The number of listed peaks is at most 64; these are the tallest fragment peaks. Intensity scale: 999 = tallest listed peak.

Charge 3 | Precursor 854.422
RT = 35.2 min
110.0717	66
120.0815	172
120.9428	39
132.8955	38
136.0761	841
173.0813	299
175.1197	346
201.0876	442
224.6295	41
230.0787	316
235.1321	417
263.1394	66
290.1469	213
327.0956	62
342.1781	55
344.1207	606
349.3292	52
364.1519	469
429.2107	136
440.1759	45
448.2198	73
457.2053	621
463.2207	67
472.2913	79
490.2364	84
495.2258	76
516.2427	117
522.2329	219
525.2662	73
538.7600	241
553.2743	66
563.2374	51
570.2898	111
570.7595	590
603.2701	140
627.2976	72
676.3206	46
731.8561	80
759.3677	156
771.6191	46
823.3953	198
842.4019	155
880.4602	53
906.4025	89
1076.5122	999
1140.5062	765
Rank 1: no confident match
Measured neutral mass: 2560.244 Da

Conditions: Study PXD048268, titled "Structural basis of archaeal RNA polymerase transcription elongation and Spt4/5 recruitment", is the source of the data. Species: Pyrococcus furiosus. Sample details: material: His-tag affinity eluate from cell lysate; genotype: His-tagged rpoD (RNA polymerase subunit D); treatment: pulldown bait: His-tagged RNA polymerase; time: 12 hours growth; medium: half-strength SME with yeast extract, peptone, pyruvate; setting: 95 °C, anaerobic. Digestion enzyme: trypsin. Spectra from Q Exactive HF.